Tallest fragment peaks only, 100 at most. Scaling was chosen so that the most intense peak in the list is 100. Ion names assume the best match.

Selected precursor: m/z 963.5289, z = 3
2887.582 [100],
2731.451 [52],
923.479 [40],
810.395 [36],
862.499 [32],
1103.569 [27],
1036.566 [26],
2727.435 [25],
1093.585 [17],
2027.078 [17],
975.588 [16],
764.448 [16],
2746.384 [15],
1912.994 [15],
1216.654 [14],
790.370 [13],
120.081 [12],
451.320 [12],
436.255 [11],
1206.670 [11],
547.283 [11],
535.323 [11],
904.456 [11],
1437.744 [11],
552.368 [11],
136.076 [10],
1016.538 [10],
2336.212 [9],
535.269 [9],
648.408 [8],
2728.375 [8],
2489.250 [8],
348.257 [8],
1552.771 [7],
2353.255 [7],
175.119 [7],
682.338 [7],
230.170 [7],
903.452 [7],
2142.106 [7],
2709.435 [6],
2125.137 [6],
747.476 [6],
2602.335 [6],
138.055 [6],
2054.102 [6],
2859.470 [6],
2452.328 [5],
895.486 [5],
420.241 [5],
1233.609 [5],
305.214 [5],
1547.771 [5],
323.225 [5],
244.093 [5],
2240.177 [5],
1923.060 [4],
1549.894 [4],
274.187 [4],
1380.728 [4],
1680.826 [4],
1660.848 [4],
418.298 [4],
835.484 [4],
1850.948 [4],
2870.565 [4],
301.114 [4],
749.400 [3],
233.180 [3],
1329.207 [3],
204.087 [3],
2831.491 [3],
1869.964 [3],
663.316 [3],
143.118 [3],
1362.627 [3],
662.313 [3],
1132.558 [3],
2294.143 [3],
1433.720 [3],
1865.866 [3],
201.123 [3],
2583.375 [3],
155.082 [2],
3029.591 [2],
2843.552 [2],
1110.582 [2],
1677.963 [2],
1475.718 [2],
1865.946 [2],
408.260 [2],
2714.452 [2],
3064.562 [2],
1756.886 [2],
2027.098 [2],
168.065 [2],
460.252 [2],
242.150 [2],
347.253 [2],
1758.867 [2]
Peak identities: -
Rank 1: not identified
Measured neutral mass: 2887.565 Da

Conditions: The biological source of the sample is Rattus norvegicus. Sample details: material: hippocampus; time: young adult (8 weeks old at start); tmt mix: ethanol gavage and water gavage rats; fraction: 22. Proteins were cut into peptides with trypsin. Tandem mass spectra were obtained on Q Exactive HF.